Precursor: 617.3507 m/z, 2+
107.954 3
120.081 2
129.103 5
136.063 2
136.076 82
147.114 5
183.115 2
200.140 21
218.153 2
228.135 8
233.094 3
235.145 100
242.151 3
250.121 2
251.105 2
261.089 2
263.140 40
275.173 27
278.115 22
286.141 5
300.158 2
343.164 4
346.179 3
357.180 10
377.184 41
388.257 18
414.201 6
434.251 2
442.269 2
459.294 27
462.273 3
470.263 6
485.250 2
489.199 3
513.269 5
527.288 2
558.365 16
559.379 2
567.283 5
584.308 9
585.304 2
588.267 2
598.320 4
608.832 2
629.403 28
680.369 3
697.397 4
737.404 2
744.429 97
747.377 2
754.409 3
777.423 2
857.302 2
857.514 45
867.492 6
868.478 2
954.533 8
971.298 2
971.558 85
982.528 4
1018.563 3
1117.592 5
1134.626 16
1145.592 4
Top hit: VYNIDAVAIGAK
Estimated confidence: very strong
Molecular formula: C56H92N14O17; Mass error: +8.4 ppm; Explained intensity: 88%; Cleavages seen: 11 of 11; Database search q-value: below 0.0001; Protein: Pyruvate:ferredoxin oxidoreductase (nifJ, A0A4P6HK05); Residues: 541-552; Order not fixed by the main ion series: none
Fragment assignments:
y1: 147.114
y2: 218.153
y3: 275.173
y4: 388.257
y5: 459.294
y6: 558.365
y7: 629.403
y8: 744.429
y9: 857.514
y10: 971.558
y11: 1134.626
b2: 263.140
b3: 377.184
y1-18: 129.103
y2-18: 200.140
y5-17: 442.269
y10-17: 954.533
y11-17: 1117.592
b5-17: 588.267
a2: 235.145
precursor-17^2+: 608.832
internal NI: 228.135
internal AVA: 242.151
internal YN-28: 250.121
internal YN: 278.115
internal DAV: 286.141
internal IDA: 300.158
internal NID: 343.164
internal DAVA: 357.180
internal NIDA: 414.201
imm(Y): 136.076

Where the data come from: Conditions of this sample: material: cells; genotype: wild type; treatment: electron donor: methanol; dose: 20 mM; medium: sulfate basal medium with cobalt and vitamin B12; time: mid-exponential phase. Digestion protease: trypsin. Instrument: Orbitrap Exploris 480; fragmentation: HCD.